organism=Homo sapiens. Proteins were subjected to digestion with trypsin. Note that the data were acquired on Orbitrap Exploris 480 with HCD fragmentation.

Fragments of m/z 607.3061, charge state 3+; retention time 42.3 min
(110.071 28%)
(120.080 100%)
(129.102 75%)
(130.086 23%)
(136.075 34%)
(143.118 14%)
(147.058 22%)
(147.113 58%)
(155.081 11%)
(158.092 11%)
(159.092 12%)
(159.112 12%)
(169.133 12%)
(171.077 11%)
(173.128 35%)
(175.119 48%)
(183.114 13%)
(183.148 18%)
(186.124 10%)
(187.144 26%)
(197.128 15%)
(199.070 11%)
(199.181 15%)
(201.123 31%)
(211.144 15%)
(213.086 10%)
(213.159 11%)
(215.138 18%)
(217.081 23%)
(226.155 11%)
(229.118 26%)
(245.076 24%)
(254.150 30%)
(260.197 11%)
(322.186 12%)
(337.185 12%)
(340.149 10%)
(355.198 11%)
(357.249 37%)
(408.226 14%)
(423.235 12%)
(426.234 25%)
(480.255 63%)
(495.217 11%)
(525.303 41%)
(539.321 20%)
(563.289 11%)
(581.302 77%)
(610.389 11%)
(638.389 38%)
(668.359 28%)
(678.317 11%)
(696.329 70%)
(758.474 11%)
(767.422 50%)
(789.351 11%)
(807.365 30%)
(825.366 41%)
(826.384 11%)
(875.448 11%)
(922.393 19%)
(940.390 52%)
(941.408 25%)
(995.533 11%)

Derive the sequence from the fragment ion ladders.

The precursor's neutral mass is 1818.896 Da, given m/z 607.3061 and charge 3+.

Start at 19.018 (water plus a proton) and follow the y series from the C-terminus:
y1 175.119: +156.101 = R
y2 322.186: +147.067 = F
y3 423.235: +101.049 = T
y4 480.255: +57.020 = G
y5 581.302: +101.047 = T
y6 696.329: +115.027 = D
y7 825.366: +129.037 = E
y8 940.390: +115.024 = D
Intact peptide (MH+) less the final y ion: 879.51 = an unread stretch

b series, N-terminal residue first, counted from a proton (1.007):
b2 197.128: +196.121 = a gap that could be P + V
b3 254.150: +57.022 = G
b(n) 525.303: +271.153 = an unread stretch
b(n) 638.389: +113.086 = L/I
b(n) 767.422: +129.033 = E
b(n) 995.533: +228.111 = a gap that could be D + L/I, or E + V, or M + P

Joining the ladders at b 767.422 and y 940.390: 113.10 = L/I

These singly charged ions give only part of the sequence: <196.121>G<271.153>LELDEDTGTFR. L stands for leucine or isoleucine, which have the same mass.

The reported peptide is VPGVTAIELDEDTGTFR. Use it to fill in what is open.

VP weighs 196.121, for the gap of 196.121.
VTA weighs 271.153, for the gap of 271.153.
Calculated mass 1818.900 Da; observed 1818.896 Da.

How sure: 0.98
Identified fragments: y1+ at 175.12; y2+ at 322.19; y3+ at 423.24; y4+ at 480.26; y5+ at 581.30; y6+ at 696.33; y7+ at 825.37; y8+ at 940.39; b2+ at 197.13; b3+ at 254.15; b6+ at 525.30; b7+ at 638.39; b8+ at 767.42; b10+ at 995.53; y1-NH3+ at 158.09; y5-H2O+ at 563.29; y6-H2O+ at 678.32; y6-NH3++ at 340.15; y7-H2O+ at 807.37; y8-H2O+ at 922.39; a2+ at 169.13; a3+ at 226.16; a7+ at 610.39; PG internal at 155.08; VT-CO internal at 173.13; VT-H2O internal at 183.11; DT-H2O internal at 199.07; VT internal at 201.12; DT internal at 217.08; LD internal at 229.12; DE internal at 245.08; PGVT internal at 355.20; PGVTA internal at 426.23; PGVTAI internal at 539.32; F immonium at 120.08